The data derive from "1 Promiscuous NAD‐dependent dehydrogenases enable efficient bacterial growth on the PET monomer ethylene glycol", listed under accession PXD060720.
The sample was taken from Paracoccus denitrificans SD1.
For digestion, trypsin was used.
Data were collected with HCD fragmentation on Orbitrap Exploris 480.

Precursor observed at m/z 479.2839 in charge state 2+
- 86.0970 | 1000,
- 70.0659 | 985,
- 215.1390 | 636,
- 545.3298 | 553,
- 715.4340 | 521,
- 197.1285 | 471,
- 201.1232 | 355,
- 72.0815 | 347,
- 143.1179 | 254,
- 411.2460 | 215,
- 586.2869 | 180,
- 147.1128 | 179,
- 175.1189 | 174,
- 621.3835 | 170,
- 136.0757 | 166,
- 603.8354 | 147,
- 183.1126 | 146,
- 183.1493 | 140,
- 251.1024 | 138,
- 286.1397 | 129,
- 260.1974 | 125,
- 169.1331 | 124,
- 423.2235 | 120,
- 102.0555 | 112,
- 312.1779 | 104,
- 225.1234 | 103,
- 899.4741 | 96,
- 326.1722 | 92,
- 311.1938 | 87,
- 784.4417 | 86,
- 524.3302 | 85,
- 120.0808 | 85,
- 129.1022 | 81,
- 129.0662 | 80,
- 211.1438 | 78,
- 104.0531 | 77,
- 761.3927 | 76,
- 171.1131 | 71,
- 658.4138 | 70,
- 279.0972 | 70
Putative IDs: {"EIGLGEVLK": "99%"}
Elemental formula: C43H76N10O14 | Intensity explained: 48% | Protein match: Ribonuclease 3 (rnc, A1AZ39) | Residues: 103-111 | Neutral mass: 956.553 Da | Order not fixed by the main ion series: E1-I2, G5-V7
Peak assignments: immonium V at 72.0815 | immonium L/I at 86.0970 | a1 at 102.0555 | y1-H2O at 129.1022 | int(IG-CO) at 143.1179 | y1 at 147.1128 | int(IG) at 171.1131 | a2 at 215.1390 | b2-H2O at 225.1234 | y2 at 260.1974 | int(GEV) at 286.1397 | y5 at 545.3298 | y6 at 658.4138 | y7 at 715.4340